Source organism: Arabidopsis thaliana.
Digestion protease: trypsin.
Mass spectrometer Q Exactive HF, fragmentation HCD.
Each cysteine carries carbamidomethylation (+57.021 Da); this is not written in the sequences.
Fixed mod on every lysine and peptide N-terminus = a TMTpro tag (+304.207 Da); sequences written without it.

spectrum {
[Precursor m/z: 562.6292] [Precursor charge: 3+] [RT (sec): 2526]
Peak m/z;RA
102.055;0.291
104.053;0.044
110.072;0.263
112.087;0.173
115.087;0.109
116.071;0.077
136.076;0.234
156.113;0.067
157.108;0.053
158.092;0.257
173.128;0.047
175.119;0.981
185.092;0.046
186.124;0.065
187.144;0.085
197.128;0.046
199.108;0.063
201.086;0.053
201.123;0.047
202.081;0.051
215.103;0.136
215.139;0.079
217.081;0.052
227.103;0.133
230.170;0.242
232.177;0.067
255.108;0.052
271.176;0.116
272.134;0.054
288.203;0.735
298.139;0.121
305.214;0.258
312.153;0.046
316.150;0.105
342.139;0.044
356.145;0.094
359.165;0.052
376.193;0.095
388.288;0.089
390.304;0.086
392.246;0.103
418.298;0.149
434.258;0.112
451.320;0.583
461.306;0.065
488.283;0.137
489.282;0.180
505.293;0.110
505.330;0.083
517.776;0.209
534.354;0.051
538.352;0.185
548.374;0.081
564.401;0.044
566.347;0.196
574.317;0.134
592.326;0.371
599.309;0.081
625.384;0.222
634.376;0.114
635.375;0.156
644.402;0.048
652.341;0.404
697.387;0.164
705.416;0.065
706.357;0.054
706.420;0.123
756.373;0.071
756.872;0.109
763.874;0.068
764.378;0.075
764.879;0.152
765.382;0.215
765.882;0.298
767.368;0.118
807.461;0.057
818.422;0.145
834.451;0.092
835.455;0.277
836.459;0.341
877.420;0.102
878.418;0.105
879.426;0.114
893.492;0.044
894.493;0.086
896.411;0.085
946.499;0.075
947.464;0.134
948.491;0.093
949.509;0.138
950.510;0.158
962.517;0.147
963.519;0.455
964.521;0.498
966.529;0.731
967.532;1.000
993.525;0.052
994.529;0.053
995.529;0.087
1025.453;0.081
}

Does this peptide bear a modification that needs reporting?
No reportable modification.

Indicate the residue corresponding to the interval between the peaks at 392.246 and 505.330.
Peak-to-peak difference 113.084; matches leucine or isoleucine (L/I), residue mass 113.084.

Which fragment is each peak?
175.119 -> y(1), 376.193 -> y(3), 489.282 -> y(4), 652.341 -> y(5), 767.368 -> y(6), 896.411 -> y(7), 1025.453 -> y(8), 392.246 -> b(1), 505.330 -> b(2), 517.776 -> b(6)++, 599.309 -> b(7)++, 157.108 -> y(1)-H2O, 158.092 -> y(1)-NH3, 272.134 -> y(2)-NH3, 359.165 -> y(3)-NH3, 644.402 -> b(3)-NH3, 102.055 -> immonium E, 112.087 -> immonium R-NH3, 136.076 -> immonium Y, 305.214 -> whole tag

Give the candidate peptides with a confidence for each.
1. SLREEDYLSNR | firm, 99%

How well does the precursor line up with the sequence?
Calculated m/z: 562.6308; error: -2.8 ppm.

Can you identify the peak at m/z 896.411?
The ion observed at m/z 896.411 is y(7). It represents the last 7 residues (EDYLSNR), charge 1+.